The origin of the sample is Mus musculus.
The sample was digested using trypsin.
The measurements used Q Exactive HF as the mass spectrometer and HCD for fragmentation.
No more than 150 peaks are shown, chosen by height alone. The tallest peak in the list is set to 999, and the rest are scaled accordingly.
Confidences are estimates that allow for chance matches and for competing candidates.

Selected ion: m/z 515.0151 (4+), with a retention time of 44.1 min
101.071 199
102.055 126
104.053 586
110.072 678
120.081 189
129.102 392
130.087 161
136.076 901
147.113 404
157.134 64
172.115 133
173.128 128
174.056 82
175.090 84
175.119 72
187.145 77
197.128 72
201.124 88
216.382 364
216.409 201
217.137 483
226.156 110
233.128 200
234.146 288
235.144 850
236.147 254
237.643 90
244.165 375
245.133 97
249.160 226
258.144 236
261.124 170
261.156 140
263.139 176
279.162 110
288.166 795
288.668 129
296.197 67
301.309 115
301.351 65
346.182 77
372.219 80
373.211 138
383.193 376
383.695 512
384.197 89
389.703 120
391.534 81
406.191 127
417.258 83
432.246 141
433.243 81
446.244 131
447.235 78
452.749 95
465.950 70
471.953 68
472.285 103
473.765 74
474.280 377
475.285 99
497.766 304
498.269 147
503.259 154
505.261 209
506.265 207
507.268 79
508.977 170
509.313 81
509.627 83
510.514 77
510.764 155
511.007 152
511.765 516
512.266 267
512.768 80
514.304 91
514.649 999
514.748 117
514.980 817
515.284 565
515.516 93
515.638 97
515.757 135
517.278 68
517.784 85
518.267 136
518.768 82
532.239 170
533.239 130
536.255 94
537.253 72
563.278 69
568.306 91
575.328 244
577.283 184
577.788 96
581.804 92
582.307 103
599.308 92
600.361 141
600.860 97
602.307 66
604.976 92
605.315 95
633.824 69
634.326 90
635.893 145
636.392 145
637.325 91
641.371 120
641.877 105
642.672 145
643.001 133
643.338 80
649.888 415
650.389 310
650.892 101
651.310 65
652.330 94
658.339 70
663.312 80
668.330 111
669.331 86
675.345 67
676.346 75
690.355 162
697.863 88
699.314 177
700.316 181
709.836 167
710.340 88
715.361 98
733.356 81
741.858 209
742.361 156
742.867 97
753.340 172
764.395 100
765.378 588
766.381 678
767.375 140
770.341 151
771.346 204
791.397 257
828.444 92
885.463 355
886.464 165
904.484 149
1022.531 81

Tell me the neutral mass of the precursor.
2056.031 Da, where the mass equals 4 times (m/z − 1.00728).

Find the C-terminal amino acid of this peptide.
Lysine, K.

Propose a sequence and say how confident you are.
MLQRELNHMLTDTGNRK 0.99

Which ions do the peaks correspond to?
mz,ion
147.113,y(1)
417.258,y(3)
474.280,y(4)
237.643,y(4)^2+
575.328,y(5)
288.166,y(5)^2+
690.355,y(6)
791.397,y(7)
904.484,y(8)
452.749,y(8)^2+
518.267,y(9)^2+
391.534,y(10)^3+
604.976,y(15)^3+
642.672,y(16)^3+
245.133,b(2)
658.339,b(5)
885.463,b(7)
1022.531,b(8)
511.765,b(8)^2+
577.283,b(9)^2+
633.824,b(10)^2+
741.858,b(12)^2+
129.102,y(1)-H2O
130.087,y(1)-NH3
279.162,y(5)-H2O^2+
503.259,b(8)-NH3^2+
675.345,b(11)-H2O^2+
733.356,b(12)-NH3^2+
217.137,a(2)
510.514,prec-H2O^4+
510.764,prec-NH3^4+
346.182,MLT internal
101.071,imm. Q
102.055,imm. E
104.053,imm. M
110.072,imm. H
288.668,y(5)^2+ iso1
475.285,y(4) iso1
512.266,b(8)^2+ iso1
512.768,b(8)^2+ iso2
518.768,y(9)^2+ iso1
577.788,b(9)^2+ iso1
605.315,y(15)^3+ iso1
634.326,b(10)^2+ iso1
643.001,y(16)^3+ iso1
643.338,y(16)^3+ iso2
742.361,b(12)^2+ iso1
742.867,b(12)^2+ iso2
886.464,b(7) iso1